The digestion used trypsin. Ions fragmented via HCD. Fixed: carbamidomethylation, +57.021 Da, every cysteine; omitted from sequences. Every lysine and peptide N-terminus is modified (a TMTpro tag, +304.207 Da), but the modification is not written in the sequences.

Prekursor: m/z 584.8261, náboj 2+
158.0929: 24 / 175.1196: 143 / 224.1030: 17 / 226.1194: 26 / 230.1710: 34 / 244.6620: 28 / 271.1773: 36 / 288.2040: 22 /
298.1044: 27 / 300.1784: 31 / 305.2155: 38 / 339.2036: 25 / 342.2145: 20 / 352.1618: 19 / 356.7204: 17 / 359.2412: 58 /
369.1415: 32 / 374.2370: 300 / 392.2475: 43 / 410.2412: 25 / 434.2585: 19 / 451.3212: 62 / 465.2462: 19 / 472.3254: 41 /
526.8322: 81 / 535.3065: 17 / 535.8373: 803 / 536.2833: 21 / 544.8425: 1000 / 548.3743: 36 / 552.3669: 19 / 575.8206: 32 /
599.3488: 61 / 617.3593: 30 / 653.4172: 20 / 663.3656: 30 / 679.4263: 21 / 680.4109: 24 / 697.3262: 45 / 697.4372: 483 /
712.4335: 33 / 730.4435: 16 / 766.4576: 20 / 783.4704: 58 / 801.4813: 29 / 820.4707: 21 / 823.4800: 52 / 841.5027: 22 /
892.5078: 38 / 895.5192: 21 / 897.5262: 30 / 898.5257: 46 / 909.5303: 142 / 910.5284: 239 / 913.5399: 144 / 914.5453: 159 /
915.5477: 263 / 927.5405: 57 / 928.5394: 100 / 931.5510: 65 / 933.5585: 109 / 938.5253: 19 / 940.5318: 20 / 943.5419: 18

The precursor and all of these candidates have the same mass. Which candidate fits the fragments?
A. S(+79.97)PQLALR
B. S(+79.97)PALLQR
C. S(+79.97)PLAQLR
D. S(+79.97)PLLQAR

S(+79.97)PQLALR, candidate A. Compare the matched b and y ions: 6 for A, 2 for B, 3 for C and 2 for D.

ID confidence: very strong, 99%
Labelled peaks: y1-NH3 158.09, y1 175.12, y2-NH3 271.18, y2 288.20, intact tag 305.22, internal PQL 339.20, y3-NH3 342.21, y3 359.24, internal PQLA 410.24, y4 472.33, precursor-H3PO4^2 535.84, precursor-H2O^2 575.82, b3-H3PO4 599.35, y6-NH3 680.41, b3 697.33, y6 697.44, b4-H3PO4 712.43, b5-H3PO4 783.47